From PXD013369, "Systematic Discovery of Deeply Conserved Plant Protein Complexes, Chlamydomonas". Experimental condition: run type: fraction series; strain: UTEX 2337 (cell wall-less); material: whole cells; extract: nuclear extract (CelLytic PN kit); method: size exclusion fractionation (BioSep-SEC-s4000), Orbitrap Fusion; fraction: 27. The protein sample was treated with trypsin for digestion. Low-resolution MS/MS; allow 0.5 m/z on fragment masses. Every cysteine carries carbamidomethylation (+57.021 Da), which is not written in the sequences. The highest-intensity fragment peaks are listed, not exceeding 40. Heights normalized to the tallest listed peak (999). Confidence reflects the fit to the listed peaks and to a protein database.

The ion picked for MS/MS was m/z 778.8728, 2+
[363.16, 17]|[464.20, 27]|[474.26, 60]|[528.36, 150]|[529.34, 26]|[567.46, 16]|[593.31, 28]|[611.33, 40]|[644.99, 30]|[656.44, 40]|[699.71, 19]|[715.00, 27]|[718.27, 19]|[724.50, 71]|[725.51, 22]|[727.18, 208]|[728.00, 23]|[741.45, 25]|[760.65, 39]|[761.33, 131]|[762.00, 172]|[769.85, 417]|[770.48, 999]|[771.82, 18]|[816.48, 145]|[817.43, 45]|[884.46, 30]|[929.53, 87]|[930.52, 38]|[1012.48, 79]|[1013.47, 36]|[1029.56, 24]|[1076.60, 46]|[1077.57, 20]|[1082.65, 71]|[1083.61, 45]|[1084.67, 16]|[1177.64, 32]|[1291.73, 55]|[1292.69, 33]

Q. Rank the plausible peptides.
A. QHNTFICQPQQR
Confidence: very high

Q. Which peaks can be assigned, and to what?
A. b3-NH3+ at 363.16 | b4-NH3+ at 464.20 | y4+ at 528.36 | y4+ 13C at 529.34 | b5-NH3+ at 611.33 | y5+ at 656.44 | y11++ at 715.00 | b6-NH3+ at 724.50 | b6-NH3+ 13C at 725.51 | b6+ at 741.45 | parent-H2O++ at 769.85 | y6+ at 816.48 | y6+ 13C at 817.43 | b7-NH3+ at 884.46 | y7+ at 929.53 | y7+ 13C at 930.52 | b8-NH3+ at 1012.48 | b8-NH3+ 13C at 1013.47 | b8+ at 1029.56 | y8+ at 1076.60 | y8+ 13C at 1077.57 | y9+ at 1177.64 | y10+ at 1291.73 | y10+ 13C at 1292.69

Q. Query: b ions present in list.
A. b6 and b8.

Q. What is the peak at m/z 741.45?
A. That's b6+ at m/z 741.45, in other words the first 6 residues (QHNTFI), charge 1+.